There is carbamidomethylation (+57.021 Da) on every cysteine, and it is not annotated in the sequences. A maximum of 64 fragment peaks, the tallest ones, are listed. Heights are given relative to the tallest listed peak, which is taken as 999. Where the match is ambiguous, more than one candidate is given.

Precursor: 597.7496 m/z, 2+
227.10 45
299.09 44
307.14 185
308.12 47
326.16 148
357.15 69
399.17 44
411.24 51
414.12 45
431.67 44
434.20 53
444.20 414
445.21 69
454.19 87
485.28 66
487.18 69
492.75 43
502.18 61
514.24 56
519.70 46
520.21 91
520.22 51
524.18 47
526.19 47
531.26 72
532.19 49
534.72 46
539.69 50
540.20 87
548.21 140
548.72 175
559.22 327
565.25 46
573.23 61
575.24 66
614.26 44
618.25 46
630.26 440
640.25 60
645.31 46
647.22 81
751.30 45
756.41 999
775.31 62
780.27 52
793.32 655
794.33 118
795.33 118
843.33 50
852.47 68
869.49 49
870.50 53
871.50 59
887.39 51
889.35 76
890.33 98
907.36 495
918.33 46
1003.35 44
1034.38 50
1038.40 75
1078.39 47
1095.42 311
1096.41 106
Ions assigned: 307.14 [y2], 444.20 [y3], 454.19 [y7++], 519.70 [y8++], 539.69 [y9-NH3++], 548.21 [y9++], 548.72 [y9++ isotope], 559.22 [y4], 565.25 [b5], 630.26 [y5], 751.30 [b7], 775.31 [y6-H2O], 793.32 [y6], 889.35 [y7-H2O], 890.33 [y7-NH3], 907.36 [y7], 1038.40 [y8], 1078.39 [y9-NH3], 1095.42 [y9]
Ranking:
1. VGMNYADHCK (very strong, 99%)
Formula: C49H75N15O16S2
Theoretical neutral mass: 1193.4958 Da
Precursor mass error: -9.3 ppm
Explained intensity: 50%
Bonds covered: 8 of 9
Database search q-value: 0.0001
Measured neutral mass: 1193.485 Da
Peptide ends: one end was not made by the enzyme

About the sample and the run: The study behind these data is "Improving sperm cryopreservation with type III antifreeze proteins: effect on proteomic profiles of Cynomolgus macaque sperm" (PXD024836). Sample conditions: organism: Macaca fascicularis; material: sperm. The peptides result from digestion with trypsin. Mass spectrometer used: timsTOF Pro.